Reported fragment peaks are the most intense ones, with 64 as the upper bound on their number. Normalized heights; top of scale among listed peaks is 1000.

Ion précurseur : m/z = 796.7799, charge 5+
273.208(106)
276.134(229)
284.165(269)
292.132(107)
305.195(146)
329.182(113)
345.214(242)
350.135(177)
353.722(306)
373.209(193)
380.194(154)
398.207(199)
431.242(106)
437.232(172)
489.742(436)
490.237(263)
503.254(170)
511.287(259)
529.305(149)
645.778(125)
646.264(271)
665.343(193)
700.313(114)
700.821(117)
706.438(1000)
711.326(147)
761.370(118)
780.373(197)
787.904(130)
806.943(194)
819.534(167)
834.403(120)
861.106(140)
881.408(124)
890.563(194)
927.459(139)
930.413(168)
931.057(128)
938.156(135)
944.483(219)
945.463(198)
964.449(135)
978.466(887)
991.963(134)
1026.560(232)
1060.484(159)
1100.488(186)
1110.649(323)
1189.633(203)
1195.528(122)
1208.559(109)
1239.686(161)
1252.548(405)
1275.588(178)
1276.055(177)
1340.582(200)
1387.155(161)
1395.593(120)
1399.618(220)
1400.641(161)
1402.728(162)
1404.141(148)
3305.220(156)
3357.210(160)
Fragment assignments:
ion	m/z
y3	431.242
y5	665.343
y6	780.373
y7	881.408
y8	978.466
y8^2	489.742
y10	1195.528
y11	1252.548
y12	1399.618
y12^2	700.313
b3	329.182
b5	529.305
b24^3	861.106
y19-NH3^2	1100.488
b4-H2O	398.207
b5-H2O	511.287
b9-H2O	944.483
b9-NH3	945.463
int. DFS	350.135
y12^2 M+1	700.821
Best hit: [+57.0215]-AVTSLFQSAVIQESGSTTHHEVDVFGGC[+57.0215]PTDFSFHK (tentative)

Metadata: Taxonomy: Temnothorax nylanderi. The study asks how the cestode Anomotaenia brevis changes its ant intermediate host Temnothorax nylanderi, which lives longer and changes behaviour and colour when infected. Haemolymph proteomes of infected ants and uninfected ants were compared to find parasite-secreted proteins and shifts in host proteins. Proteins were digested with trypsin. How were the spectra acquired? On Q Exactive HF, using HCD.